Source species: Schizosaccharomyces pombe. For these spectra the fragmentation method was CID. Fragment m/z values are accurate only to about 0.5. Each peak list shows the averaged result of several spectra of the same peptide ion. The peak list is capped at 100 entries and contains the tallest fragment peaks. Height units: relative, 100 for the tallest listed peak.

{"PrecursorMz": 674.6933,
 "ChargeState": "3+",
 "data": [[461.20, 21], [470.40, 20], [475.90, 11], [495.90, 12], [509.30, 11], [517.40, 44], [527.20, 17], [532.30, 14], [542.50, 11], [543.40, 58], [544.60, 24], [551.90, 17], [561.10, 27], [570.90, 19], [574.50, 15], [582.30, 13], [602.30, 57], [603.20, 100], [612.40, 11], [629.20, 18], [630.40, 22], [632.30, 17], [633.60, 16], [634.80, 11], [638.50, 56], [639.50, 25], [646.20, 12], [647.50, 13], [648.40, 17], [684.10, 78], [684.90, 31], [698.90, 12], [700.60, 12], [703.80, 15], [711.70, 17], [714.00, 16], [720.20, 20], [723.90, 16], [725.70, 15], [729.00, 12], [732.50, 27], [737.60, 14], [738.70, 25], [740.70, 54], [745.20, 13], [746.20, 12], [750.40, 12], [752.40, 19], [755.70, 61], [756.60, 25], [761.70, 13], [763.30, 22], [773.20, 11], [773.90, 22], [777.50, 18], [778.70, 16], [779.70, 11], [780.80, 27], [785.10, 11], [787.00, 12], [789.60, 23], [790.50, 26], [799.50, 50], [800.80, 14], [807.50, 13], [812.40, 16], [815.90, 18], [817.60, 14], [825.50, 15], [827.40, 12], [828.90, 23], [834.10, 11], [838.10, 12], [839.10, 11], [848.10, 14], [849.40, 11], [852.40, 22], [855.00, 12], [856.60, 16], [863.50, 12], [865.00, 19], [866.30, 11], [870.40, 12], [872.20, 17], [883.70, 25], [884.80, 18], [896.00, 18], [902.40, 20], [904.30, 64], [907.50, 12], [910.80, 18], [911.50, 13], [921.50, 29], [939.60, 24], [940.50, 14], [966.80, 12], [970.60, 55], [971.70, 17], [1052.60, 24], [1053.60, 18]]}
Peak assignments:
ion	m/z
y10²⁺	542.50
y5	543.40
y5 iso1	544.60
b12²⁺	684.10
b13²⁺	740.70
y7	755.70
y7 iso1	756.60
b7	852.40
y8	883.70
y8 iso1	884.80
b8	939.60
b8 iso1	940.50
y9	970.60
y9 iso1	971.70
b9	1052.60
b9 iso1	1053.60
Candidate peptides:
1. NPQPDWNSISQVIPVLSK - 90%
Monoisotopic mass: 2021.0582 Da | Bonds covered: 7 of 17 | Protein's organism: Schizosaccharomyces pombe | Residues whose order the peaks leave open: N1-N7, P14-K18